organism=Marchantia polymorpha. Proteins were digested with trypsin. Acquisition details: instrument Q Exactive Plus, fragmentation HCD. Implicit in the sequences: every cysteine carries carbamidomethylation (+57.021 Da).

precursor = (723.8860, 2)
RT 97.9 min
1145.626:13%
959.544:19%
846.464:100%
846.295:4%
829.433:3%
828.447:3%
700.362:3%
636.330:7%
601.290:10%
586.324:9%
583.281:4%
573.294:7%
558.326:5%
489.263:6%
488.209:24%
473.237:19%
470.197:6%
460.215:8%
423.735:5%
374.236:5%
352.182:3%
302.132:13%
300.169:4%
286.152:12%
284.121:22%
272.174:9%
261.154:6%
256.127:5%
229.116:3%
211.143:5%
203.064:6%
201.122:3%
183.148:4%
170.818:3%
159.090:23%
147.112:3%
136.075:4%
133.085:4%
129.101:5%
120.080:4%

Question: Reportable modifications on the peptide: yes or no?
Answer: Yes, list deamidation on N1.

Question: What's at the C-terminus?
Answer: Lysine, symbol K.

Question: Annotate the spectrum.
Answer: 846.46 y7, 488.21 b4, 159.09 imm W, 284.12 b3-H2O, 959.54 y8, 473.24 int PIFD, 302.13 b3, 1145.63 y9, 286.15 int VW, 601.29 b5, 272.17 int WI-CO, 460.22 a4, 573.29 a5, 636.33 y5, 489.26 y4, 470.20 b4-H2O, 203.06 b2, 261.15 y2, 423.74 y7++, 129.10 y1-H2O, 374.24 y3, 211.14 int IP, 183.15 int IP-CO, 300.17 int WI, 120.08 imm F, 583.28 b5-H2O, 201.12 int DI-CO, 700.36 int PIFDIN, 147.11 y1, 828.45 y7-H2O, 229.12 int DI, 829.43 y7-NH3

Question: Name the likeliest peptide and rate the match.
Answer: N(+0.98)SVWIPIFDINK
Assignment confidence: 0.98
Alternatives: n/a

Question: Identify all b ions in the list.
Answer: b2, b3, b4 and b5.

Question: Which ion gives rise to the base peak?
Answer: The signal at m/z 846.464 is annotated y7: the last 7 residues (PIFDINK), charge 1+.

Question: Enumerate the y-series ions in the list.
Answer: y1, y2, y3, y4, y5, y7, y8 and y9.

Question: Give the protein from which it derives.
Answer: Rhodanese domain-containing protein (AXG93_1433s1470, A0A176W8Y3), residues 131 to 142.